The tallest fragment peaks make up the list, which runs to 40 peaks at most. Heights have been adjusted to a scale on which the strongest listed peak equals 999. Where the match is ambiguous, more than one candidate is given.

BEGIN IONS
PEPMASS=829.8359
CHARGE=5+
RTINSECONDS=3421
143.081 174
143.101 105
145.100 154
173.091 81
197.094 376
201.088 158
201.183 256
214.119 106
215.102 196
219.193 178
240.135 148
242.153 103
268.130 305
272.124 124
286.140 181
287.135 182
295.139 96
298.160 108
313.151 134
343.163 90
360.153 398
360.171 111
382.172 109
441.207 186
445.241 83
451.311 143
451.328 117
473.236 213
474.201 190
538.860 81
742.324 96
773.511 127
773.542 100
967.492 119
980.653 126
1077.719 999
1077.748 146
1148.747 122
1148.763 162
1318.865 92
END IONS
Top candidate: (+42.01)-ATANPFDLLGDDAEDPSQQLAAAEAMAAAVAPPK(+304.21)K(+304.21) (prob. 60%); another sequence or form (prob. 40%)
Ions assigned: AA internal = 143.081 | TA internal = 173.091 | b2-H2O+ = 197.094 | AE internal = 201.088 | AAA internal = 214.119 | b2+ = 215.102 | b3-H2O+ = 268.130 | AAE internal = 272.124 | b3+ = 286.140 | TAN internal = 287.135 | PSQ-H2O internal = 295.139 | PSQ internal = 313.151 | AAAE internal = 343.163 | PFD internal = 360.153 | b4-H2O+ = 382.172 | PSQQ internal = 441.207 | y1+ = 451.311 | PFDL internal = 473.236 | NPFD internal = 474.201 | b9-H2O+ = 967.492 | y3+ = 980.653 | y4+ = 1077.719 | y5+ = 1148.763 | y7+ = 1318.865

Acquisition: The sample is from Arachis hypogaea. Proteomic identification and quantitation of peanut shells under different treatment conditions. Samples were iTRAQ-labelled, pooled into two multiplexed sets, and each set was separated into high-pH reversed-phase fractions analysed by LC-MS/MS. Digestion protease: trypsin. Tandem mass spectra were obtained on TripleTOF 5600.